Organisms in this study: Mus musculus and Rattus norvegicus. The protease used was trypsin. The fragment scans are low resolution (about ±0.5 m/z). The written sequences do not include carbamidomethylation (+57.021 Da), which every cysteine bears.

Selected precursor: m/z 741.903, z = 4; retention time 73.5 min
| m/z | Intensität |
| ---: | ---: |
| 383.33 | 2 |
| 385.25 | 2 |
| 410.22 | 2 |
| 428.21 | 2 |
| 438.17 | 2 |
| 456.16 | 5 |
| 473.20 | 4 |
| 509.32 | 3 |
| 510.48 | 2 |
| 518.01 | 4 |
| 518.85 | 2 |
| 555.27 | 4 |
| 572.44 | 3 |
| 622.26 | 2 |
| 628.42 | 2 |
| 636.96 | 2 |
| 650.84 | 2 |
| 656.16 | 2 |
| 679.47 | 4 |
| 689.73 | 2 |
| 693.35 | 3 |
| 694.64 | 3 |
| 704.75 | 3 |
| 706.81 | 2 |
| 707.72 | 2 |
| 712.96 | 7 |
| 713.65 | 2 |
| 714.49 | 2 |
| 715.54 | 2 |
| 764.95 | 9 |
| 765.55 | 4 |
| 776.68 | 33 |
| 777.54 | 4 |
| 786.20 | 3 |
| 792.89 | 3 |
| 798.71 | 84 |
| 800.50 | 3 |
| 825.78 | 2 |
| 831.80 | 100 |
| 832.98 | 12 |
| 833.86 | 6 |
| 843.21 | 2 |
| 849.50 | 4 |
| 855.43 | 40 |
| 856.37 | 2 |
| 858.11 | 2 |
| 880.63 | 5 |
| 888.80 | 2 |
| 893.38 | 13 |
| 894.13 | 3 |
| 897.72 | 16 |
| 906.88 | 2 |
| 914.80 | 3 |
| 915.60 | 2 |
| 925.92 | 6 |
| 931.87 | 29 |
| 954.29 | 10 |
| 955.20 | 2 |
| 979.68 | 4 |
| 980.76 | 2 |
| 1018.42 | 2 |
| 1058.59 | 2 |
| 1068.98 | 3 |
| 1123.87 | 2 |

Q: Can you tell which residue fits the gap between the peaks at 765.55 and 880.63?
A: gap=115.08; residue=aspartate (D); residue mass=115.03

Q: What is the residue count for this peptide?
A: 27 residues in total.

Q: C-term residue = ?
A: It is lysine (K).

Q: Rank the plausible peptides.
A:
  GDDNAVTGVTKIELPQFSIVDYKLITK (confidence 99%)

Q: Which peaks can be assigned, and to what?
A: 765.55 -> y6; 880.63 -> y7; 979.68 -> y8; 776.68 -> y13++; 897.72 -> y15++; 954.29 -> y16++; 764.95 -> y20+++; 798.71 -> y21+++; 831.80 -> y22+++; 855.43 -> y23+++; 931.87 -> y25+++; 473.20 -> b5; 572.44 -> b6; 555.27 -> b6-NH3; 893.38 -> b17++ or y24+++; 980.76 -> y8 13C

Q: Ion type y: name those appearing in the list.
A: y6, y7, y8, y13, y15, y16, y20, y21, y22, y23 and y25.

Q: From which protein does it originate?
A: Gamma-aminobutyric acid receptor subunit beta-2 (Gabrb2, P63137, Mus musculus), residues 194 to 220 (shared; other genes: 2).